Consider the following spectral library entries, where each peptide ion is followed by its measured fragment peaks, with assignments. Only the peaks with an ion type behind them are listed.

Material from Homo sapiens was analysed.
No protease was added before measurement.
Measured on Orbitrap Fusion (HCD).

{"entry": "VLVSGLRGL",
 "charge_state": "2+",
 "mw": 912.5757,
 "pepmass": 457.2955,
 "ms2": [[814.514, 9, "y8"], [796.503, 11, "y8-H2O"], [725.466, 17, "b7"], [701.430, 100, "y7"], [697.470, 6, "a7"], [683.424, 3, "y7-H2O"], [602.362, 60, "y6"], [584.352, 2, "y6-H2O"], [515.330, 13, "y5"], [448.288, 5, "precursor-H2O 2+"], [398.756, 5, "y8-H2O 2+"], [351.218, 5, "y7 2+"], [328.198, 5, "y3-NH3"], [312.228, 6, "b3"], [213.160, 48, "b2"], [189.123, 21, "y2"], [185.165, 51, "a2"], [132.102, 4, "y1"], [112.087, 4, "immonium R-NH3"], [86.096, 84, "immonium L/I"]]}
Confidence: 0.99